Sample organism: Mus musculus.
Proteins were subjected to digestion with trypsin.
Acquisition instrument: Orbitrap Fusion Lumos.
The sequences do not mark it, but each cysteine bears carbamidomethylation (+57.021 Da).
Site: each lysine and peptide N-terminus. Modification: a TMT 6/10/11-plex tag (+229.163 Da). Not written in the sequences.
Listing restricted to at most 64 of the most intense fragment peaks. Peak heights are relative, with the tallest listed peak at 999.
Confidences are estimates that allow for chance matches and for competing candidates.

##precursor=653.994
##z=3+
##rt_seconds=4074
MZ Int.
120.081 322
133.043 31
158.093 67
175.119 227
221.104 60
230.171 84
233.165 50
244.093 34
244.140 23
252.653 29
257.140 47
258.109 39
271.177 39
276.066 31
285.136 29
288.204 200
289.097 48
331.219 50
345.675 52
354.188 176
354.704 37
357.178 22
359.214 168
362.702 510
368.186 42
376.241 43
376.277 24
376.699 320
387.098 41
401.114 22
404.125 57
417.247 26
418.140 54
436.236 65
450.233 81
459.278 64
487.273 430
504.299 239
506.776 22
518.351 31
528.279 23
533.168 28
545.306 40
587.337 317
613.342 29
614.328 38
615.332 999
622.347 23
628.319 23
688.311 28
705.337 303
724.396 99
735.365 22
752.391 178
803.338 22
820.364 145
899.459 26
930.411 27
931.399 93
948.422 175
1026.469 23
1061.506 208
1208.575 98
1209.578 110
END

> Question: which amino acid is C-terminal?
Arginine, i.e. R.

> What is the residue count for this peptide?
Residue count: 13.

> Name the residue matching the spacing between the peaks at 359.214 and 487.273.
Between the peaks lies a gap of 128.059, matching glutamine (Q), for which the residue mass is 128.059.

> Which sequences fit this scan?
EQQHFLQDCQELR
Confidence in the match: 0.99

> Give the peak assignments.
imm F 120.081 | imm C(cam) 133.043 | y1-NH3 158.093 | y1 175.119 | cleaved tag 230.171 | internal-QD 244.093 | internal-HF-CO 257.140 | internal-QE 258.109 | y2-NH3 271.177 | internal-DC 276.066 | internal-HF 285.136 | y2 288.204 | internal-CQ 289.097 | a1 331.219 | internal-LQD 357.178 | b1 359.214 | b4-NH3++ 368.186 | b4++ 376.699 | internal-QDC 404.125 | y3 417.247 | internal-CQE 418.140 | b5++ 450.233 | a2 459.278 | b2 487.273 | b6++ 506.776 | y4-NH3 528.279 | internal-DCQE 533.168 | y4 545.306 | a3 587.337 | b3 615.332 | b8++ 628.319 | y5-NH3 688.311 | y5 705.337 | a4 724.396 | b4-NH3 735.365 | b4 752.391 | y6-NH3 803.338 | y6 820.364 | b5 899.459 | y7-H2O 930.411 | y7-NH3 931.399 | y7 948.422 | y8 1061.506 | y9 1208.575 | y9 iso1 1209.578

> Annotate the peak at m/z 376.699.
Ion b4++ is the peak at m/z 376.699: the first 4 residues (EQQH), charge 2+.

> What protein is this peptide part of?
Spectrin beta chain (Sptbn2, Q68FG2), residues 1279 to 1291.

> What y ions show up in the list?
y1, y2, y3, y4, y5, y6, y7, y8 and y9.